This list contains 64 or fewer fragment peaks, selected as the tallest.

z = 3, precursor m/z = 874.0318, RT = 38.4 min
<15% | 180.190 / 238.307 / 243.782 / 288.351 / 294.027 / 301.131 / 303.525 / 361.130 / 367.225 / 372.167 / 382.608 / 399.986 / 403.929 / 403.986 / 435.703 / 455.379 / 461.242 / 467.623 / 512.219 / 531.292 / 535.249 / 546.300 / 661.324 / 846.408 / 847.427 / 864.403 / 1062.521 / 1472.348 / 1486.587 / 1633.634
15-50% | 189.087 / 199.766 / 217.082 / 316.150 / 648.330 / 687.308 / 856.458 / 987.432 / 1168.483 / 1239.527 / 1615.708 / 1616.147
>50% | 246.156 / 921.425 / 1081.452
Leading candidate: SEVYHAYHFSC[Carbamidomethyl]ASC[Carbamidomethyl]GSELSSDAR
Probability correct: 99%
Precursor error: -0.7 ppm | Share of listed intensity explained: 63% | Bonds covered: 13 of 22 | Protein: LIM domain-containing protein (A0A3Q0KRT5) | Residues: 182-204 | Species: Schistosoma mansoni
Fragment matches:
| m/z | ion |
|---|---|
| 246.156 | y2 |
| 535.249 | y5 |
| 648.330 | y6 |
| 864.403 | y8 |
| 921.425 | y9 |
| 1081.452 | y10 |
| 1168.483 | y11 |
| 1239.527 | y12 |
| 1486.587 | y14 |
| 217.082 | b2 |
| 316.150 | b3 |
| 687.308 | b6 |
| 987.432 | b8 |
| 189.087 | a2 |
| 301.131 | internal YH |
| 372.167 | internal YHA |

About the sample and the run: Biological source: Schistosoma mansoni. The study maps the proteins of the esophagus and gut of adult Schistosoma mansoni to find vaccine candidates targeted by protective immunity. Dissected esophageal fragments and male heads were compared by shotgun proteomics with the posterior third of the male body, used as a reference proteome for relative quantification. The peptides result from digestion with trypsin.